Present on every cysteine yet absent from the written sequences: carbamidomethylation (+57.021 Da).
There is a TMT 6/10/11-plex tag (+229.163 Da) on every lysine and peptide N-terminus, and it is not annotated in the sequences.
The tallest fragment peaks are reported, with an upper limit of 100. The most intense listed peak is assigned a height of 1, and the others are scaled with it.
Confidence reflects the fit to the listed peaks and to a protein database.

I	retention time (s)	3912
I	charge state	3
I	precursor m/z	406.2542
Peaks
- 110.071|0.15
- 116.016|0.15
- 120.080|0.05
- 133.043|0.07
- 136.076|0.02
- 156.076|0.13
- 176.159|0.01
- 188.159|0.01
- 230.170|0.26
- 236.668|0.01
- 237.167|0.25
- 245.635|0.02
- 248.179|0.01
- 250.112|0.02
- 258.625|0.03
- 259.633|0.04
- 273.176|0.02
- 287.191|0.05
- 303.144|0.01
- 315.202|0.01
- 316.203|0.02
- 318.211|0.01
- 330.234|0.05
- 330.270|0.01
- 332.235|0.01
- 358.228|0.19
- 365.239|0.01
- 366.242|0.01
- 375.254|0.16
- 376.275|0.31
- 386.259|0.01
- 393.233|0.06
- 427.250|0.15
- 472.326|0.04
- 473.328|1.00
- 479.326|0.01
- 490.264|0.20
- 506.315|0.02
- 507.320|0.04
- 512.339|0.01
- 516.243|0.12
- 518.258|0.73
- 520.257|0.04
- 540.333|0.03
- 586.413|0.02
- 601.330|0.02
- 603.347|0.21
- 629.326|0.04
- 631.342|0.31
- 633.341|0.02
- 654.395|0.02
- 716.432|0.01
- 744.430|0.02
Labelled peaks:
y1	376.275
y2	473.328
y2^2+	237.167
y3	586.413
b1	287.191
b2	358.228
b3	518.258
b4	631.342
b5	744.430
a2	330.234
a3	490.264
a4	603.347
a5	716.432
Imm-C(cam)	133.043
tag ion	230.170
Top candidate: GACLLPK [99%]
Mods: only the fixed ones
Mass error: -0.6 ppm
Cleavages seen: 6 of 6
Measured neutral mass: 1215.741 Da
Order not fixed by the main ion series: none

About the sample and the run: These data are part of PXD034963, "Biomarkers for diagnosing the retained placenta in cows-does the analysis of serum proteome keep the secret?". Biological source: Bos taurus. The study asked whether the serum proteome of dairy cows reveals biomarkers of retained placenta. Serum collected 12-24 h after calving from 9 cows with retained placenta and 6 with physiologic puerperium was compared by TMT-labelled LC-MS/MS, with each run holding five samples plus a pooled internal standard. Experimental condition: material: serum; time: 12-24 h after calving; mixed groups: retained placenta and physiologic puerperium samples plus pooled internal standard. Digestion: trypsin. The peptides were measured on Q Exactive.